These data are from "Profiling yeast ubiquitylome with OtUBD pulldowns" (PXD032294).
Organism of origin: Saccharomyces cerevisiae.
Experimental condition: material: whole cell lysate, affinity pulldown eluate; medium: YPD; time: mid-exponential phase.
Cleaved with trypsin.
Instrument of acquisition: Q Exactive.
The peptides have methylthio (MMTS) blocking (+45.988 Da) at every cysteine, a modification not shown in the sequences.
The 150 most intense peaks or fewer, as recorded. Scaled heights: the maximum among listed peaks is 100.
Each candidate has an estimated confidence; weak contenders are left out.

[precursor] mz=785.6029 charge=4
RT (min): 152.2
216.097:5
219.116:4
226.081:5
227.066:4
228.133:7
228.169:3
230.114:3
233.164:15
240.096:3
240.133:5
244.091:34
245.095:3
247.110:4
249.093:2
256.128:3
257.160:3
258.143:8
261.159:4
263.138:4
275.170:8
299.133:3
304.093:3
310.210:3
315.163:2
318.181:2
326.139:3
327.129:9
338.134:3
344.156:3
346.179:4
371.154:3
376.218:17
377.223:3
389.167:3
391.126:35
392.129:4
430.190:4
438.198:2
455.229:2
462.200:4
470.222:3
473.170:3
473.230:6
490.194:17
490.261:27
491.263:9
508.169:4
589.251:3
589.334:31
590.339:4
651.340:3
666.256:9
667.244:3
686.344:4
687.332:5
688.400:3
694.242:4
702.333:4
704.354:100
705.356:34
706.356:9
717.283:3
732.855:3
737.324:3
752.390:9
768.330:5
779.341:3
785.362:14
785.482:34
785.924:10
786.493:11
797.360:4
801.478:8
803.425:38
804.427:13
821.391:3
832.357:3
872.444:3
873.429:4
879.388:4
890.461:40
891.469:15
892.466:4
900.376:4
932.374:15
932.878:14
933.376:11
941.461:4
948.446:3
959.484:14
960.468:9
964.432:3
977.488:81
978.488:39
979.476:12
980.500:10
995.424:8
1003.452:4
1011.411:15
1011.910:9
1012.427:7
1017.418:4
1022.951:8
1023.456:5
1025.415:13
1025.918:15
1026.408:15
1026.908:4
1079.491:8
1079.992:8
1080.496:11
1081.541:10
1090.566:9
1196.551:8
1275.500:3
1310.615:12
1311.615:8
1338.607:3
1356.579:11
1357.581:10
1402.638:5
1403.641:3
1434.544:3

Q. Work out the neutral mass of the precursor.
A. Mass (neutral) 3138.382 Da, computed as (m/z − 1.00728) × 4.

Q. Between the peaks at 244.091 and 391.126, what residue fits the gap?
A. Observed difference: 147.035. Matching residue: methionine (M) with oxidation. Residue mass: 147.035.

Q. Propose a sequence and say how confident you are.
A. DQM(ox)VVGWYHSHPGFGCWLSSVDVNTQK
ID confidence: firm

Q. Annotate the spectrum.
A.
* 704.354 = y6
* 977.488 = y9
* 890.461 = y8
* 978.488 = y9 iso1
* 803.425 = y7
* 391.126 = b3
* 705.356 = y6 iso1
* 244.091 = b2
* 589.334 = y5
* 490.261 = y4
* 490.194 = b4
* 376.218 = y3
* 1025.918 = b17++ iso1
* 891.469 = y8 iso1
* 932.374 = b16++
* 959.484 = y9-H2O
* 932.878 = b16++ iso1
* 1025.415 = b17++
* 804.427 = y7 iso1
* 1356.579 = b11
* 933.376 = b16++ iso2
* 1357.581 = b11 iso1
* 491.263 = y4 iso1
* 960.468 = y9-NH3
* 327.129 = b3-CH4SO
* 706.356 = y6 iso2
* 1090.566 = y10
* 275.170 = y2
* 258.143 = y2-NH3
* 995.424 = b8
* 473.230 = y4-NH3
* 216.097 = a2
* 687.332 = y6-NH3
* 226.081 = b2-H2O
* 219.116 = internal M(ox)V-CO
* 227.066 = b2-NH3
* 346.179 = internal M(ox)VV
* 247.110 = internal M(ox)V
* 686.344 = y6-H2O
* 873.429 = y8-NH3
* 430.190 = internal DVNT
* 694.242 = internal PGFGCW
* 392.129 = b3 iso1
* 508.169 = internal PGFGC
* 590.339 = y5 iso1
* 462.200 = a4
* 892.466 = y8 iso2
* 473.170 = b4-NH3
* 389.167 = internal SSVD
* 832.357 = b7
* 377.223 = y3 iso1
* 872.444 = y8-H2O
* 245.095 = b2 iso1
* 230.114 = internal TQ
* 257.160 = y2-H2O
* 344.156 = internal NTQ
* 315.163 = internal VNT

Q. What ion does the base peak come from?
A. Ion y6 is the peak at m/z 704.354: the last 6 residues (DVNTQK), charge 1+.

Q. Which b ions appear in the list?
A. b2, b3, b4, b7, b8, b11, b16 and b17.

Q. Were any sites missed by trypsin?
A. No missed sites.

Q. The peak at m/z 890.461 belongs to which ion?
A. That's y8 at m/z 890.461, in other words the last 8 residues (SVDVNTQK), charge 1+.